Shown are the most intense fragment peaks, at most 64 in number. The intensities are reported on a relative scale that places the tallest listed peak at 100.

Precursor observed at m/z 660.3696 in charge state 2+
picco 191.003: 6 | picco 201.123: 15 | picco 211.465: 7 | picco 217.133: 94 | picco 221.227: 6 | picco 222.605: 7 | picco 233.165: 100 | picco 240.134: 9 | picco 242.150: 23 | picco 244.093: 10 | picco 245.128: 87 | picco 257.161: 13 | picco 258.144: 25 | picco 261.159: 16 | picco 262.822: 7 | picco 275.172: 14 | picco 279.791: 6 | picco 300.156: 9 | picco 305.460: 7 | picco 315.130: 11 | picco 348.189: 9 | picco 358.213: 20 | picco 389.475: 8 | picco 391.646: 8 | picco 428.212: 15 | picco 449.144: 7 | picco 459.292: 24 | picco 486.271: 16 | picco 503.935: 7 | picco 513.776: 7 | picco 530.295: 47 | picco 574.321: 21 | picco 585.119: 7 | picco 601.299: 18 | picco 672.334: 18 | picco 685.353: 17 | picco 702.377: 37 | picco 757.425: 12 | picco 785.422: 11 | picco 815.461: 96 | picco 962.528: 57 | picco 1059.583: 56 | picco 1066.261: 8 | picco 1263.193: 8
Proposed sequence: FLPFIQDALQK (0.99)
PTMs: none | Formula: C64H98N14O16 | Theoretical neutral mass: 1318.7285 Da | Precursor mass error: -2.9 ppm | Intensity explained: 84% | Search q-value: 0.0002 | Measured neutral mass: 1318.725 Da | Cleavage: one end was not made by the enzyme | Order taken from the database: F1-L2, A8-L9, Q10-K11
Peak annotations:
y2: 275.172
y4: 459.292
y5: 574.321
y6: 702.377
y7: 815.461
y8: 962.528
y9: 1059.583
y9 2+: 530.295
b2: 261.159
b3: 358.213
y2-H2O: 257.161
y2-NH3: 258.144
y6-NH3: 685.353
a2: 233.165
internal-PF-CO: 217.133
internal-IQ: 242.150
internal-QD: 244.093
internal-PF: 245.128
internal-DAL: 300.156
internal-QDA: 315.130
internal-IQDA: 428.212
internal-PFIQ: 486.271
internal-PFIQD: 601.299
internal-PFIQDA: 672.334

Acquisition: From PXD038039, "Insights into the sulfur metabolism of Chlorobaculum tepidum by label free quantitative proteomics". Sampled organism(s): Chlorobaculum tepidum TLS. Sample conditions: material: whole cell lysate; time: 40 hours post incubation. Digestion enzyme: trypsin. Fragmentation: HCD.